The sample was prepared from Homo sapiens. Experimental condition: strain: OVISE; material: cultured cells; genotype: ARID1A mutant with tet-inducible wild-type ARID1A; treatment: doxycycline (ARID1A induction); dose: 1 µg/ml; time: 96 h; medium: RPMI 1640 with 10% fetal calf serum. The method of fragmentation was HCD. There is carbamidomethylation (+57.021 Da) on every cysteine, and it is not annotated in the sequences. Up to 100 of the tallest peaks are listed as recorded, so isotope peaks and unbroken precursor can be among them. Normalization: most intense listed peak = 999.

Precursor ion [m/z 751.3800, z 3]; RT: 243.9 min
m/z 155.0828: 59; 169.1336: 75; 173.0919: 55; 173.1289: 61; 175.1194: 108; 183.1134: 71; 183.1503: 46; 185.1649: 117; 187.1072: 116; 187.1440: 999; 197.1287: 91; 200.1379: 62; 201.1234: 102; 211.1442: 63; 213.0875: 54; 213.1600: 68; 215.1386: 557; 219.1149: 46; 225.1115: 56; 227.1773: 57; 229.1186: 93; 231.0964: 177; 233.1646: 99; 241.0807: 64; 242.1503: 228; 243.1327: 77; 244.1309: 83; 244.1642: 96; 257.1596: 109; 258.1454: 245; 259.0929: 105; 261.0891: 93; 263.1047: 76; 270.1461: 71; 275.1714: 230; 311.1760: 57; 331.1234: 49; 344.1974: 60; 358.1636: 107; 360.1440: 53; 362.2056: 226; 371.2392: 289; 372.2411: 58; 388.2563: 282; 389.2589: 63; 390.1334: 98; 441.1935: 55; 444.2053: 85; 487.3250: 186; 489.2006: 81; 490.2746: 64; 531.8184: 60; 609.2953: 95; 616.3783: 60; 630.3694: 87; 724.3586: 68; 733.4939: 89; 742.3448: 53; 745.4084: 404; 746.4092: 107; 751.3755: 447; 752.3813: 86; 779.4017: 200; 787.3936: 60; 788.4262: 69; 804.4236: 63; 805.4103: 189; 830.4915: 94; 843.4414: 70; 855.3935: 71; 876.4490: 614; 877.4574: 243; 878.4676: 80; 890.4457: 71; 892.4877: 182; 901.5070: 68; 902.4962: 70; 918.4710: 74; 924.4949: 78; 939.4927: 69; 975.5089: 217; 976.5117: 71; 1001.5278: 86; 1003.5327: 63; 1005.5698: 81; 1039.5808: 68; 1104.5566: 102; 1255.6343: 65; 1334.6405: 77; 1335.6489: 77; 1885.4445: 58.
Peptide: TLFLTNDLTEEVMEEVLQK - 99%
Modifications: none
Elemental formula: C99H162N22O35S
Precursor error: -5.0 ppm
From protein: NIF3-like protein 1 (NIF3L1, Q9GZT8)
Location: 66-84
Observed mass: 2251.118 Da
Order taken from the database: T1-L2, L4-D7, T9-E10, Q18-K19
Ions assigned: a2 (187.1440); y7 (876.4490); b2 (215.1386); y6 (745.4084); y3 (388.2563); y2-NH3 (258.1454); y7 iso1 (877.4574); y2 (275.1714); internal LQ (242.1503); b3 (362.2056); y8 (975.5089); b7 (805.4103); y4 (487.3250); internal TE (231.0964); internal VL-CO (185.1649); y2-H2O (257.1596); y6 iso1 (746.4092); internal EE (259.0929); y9 (1104.5566); internal DL-CO (201.1234); internal MEE (390.1334); y4++ (244.1642); internal DL (229.1186); internal ME (261.0891); b2-H2O (197.1287); b9-H2O (1001.5278); internal LTND (444.2053); internal EEVM (489.2006); y7 iso2 (878.4676); y11 (1334.6405); y11 iso1 (1335.6489); y8 iso1 (976.5117); internal VL (213.1600); y12++ (724.3586); internal EE-H2O (241.0807); y3 iso1 (389.2589); y5 (616.3783); b7-H2O (787.3936); b3-H2O (344.1974); internal TE-H2O (213.0875); internal TND (331.1234)